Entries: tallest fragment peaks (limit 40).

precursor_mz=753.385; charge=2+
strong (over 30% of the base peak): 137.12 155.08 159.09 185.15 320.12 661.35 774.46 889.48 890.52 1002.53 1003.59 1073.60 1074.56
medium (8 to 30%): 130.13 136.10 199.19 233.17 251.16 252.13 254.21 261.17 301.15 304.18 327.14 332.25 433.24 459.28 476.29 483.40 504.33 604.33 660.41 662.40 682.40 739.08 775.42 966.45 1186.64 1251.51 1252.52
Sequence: GDFLALDLGGTNFR[+10.0083] (near certain)
Calculated monoisotopic mass: 1504.7550 Da; Share of listed intensity explained: 66%; Measured neutral mass: 1504.755 Da; Residues the ladder does not order: G1-F3, G10-N12
Annotated peaks: 155.08 = b2-H2O; 185.15 = y1; 320.12 = b3; 332.25 = y2; 433.24 = b4; 476.29 = a5; 504.33 = b5; 604.33 = y5; 661.35 = y6; 662.40 = y6 13C; 774.46 = y7; 775.42 = y7 13C; 889.48 = y8; 890.52 = y8 13C; 1002.53 = y9; 1003.59 = y9 13C; 1073.60 = y10; 1074.56 = y10 13C; 1186.64 = y11

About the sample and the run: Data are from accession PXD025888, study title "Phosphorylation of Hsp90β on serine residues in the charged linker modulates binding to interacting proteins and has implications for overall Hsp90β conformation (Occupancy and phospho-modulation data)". The sample was prepared from Homo sapiens. Instrument for these spectra: Orbitrap Fusion. The fragment scans are low resolution (about ±0.5 m/z).